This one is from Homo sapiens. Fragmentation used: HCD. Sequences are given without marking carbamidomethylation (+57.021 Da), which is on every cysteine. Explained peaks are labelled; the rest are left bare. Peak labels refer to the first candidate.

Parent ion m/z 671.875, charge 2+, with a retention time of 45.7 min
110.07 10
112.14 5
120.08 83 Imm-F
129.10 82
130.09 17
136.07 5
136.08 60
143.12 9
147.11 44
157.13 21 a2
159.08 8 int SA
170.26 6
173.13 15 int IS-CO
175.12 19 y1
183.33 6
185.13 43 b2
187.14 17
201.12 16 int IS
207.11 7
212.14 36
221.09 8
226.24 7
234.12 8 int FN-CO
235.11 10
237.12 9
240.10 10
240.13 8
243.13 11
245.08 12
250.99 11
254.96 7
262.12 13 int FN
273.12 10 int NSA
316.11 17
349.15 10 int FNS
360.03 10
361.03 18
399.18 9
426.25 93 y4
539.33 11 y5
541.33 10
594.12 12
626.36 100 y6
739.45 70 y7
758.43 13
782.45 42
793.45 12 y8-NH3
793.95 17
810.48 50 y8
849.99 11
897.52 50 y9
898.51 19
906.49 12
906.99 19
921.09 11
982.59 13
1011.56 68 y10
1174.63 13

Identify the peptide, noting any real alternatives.
LAFNSAISLPGPR (almost certain, 99%)

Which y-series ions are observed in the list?
y1, y4, y5, y6, y7, y8, y9 and y10.